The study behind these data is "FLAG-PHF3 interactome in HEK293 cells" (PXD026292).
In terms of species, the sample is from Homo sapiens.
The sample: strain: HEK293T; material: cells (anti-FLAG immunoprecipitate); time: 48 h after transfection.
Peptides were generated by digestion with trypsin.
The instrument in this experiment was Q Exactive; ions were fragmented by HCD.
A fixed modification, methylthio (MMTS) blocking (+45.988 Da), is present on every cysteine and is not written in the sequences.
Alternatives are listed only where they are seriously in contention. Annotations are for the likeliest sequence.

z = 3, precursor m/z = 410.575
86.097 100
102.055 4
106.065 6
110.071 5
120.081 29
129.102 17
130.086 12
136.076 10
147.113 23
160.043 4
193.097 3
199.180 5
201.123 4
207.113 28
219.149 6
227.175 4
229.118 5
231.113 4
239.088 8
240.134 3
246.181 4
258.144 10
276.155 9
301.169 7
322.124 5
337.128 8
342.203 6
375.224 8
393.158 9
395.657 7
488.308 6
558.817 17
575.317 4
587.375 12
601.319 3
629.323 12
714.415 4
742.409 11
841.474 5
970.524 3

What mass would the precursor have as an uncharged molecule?
Applying (m/z − 1.00728) × 3 yields 1228.703 Da.

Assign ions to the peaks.
immonium L/I = 86.097; immonium E = 102.055; y1-H2O = 129.102; y1-NH3 = 130.086; y1 = 147.113; int. LL-CO = 199.180; int. VE-CO = 201.123; int. LL = 227.175; int. VE = 229.118; y2-H2O = 258.144; y2 = 276.155; int. IVE = 342.203; y3 = 375.224; y4 = 488.308; y9²⁺ = 558.817; b5 = 629.323; a6 = 714.415; b6 = 742.409

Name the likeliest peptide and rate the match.
- ICRPLLIVEK (very high)

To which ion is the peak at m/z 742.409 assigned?
Ion: b6. m/z: 742.409. Corresponds to the first 6 residues (ICRPLL), charge 1+.